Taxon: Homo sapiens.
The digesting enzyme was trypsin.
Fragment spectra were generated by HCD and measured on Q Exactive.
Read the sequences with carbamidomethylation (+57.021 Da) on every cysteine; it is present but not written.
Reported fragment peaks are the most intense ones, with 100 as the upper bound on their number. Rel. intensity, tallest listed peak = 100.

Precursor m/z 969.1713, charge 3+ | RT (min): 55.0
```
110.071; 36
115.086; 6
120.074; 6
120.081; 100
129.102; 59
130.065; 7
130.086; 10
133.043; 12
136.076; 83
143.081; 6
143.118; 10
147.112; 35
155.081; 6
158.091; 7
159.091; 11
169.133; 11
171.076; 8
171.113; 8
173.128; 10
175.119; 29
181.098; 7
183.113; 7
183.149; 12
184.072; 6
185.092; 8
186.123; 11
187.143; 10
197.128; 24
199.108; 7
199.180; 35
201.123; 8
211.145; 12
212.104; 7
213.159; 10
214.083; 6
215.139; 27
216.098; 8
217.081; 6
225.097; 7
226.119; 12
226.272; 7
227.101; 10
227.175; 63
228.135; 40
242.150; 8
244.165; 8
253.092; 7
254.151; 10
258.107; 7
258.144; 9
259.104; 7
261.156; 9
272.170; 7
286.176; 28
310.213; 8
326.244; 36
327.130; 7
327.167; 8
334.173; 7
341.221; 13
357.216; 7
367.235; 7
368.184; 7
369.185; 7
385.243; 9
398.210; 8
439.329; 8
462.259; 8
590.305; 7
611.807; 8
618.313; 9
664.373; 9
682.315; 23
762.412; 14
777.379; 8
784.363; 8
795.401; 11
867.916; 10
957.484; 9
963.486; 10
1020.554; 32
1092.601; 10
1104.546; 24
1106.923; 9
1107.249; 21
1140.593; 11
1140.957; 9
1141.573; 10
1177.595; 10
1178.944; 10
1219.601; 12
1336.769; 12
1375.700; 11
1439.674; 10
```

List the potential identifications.
ILVLVSHSQDFLNGVCTNIIHM(+15.99)HNK, fairly high, 90%

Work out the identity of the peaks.
H immonium = 110.07; F immonium = 120.08; y1-18 = 129.10; y1-17 = 130.09; C(cam) immonium = 133.04; y1 = 147.11; a2 = 199.18; b2 = 227.18; y2 = 261.16; b3 = 326.24; internal NII = 341.22; y3 = 398.21; b4 = 439.33; y5-64 = 618.31; y5 = 682.32; b14^2+ = 762.41; y13^2+ = 777.38; y6 = 795.40; p-17^3+ = 963.49; b10 = 1092.60; y10-64 = 1219.60; y12 = 1439.67

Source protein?
ATP-binding cassette sub-family F member 2 (ABCF2, Q9UG63), residues 277 to 301.